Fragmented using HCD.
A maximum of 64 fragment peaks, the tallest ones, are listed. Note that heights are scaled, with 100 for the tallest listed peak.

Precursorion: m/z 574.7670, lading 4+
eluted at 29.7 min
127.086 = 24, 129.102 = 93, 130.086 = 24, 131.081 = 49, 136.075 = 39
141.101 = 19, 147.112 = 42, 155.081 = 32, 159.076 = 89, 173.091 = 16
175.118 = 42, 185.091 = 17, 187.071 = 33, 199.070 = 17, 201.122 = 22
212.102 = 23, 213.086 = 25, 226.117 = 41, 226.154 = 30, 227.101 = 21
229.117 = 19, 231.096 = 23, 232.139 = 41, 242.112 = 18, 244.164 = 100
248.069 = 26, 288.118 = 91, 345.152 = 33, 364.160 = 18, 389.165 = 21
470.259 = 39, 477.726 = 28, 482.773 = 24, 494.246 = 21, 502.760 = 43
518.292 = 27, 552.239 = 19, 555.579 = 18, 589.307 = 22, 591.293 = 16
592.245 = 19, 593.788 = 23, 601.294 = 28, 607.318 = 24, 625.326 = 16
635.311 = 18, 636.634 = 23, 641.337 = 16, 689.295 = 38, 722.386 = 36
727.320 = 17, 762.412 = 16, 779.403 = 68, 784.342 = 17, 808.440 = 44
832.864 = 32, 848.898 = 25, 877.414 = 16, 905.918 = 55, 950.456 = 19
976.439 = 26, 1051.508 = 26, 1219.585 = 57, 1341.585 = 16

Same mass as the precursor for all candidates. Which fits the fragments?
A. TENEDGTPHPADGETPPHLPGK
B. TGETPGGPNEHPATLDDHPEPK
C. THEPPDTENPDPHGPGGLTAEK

Option B. The counts of b and y ions that match are 2 for A, 14 for B and 1 for C.

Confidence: very high
Peak assignments:
129.102 y1-H2O
130.086 y1-NH3
131.081 a2
147.112 y1
159.076 b2
212.102 internal-PGG
226.154 y2-H2O
244.164 y2
288.118 b3
364.160 internal-EHP
389.165 b4
470.259 y4
552.239 internal-PGGPNE
589.307 y5-H2O
601.294 y11-H2O++
607.318 y5
636.634 y18+++
848.898 y15++
877.414 y16++
905.918 y17++
950.456 y8
1051.508 y9
1219.585 y11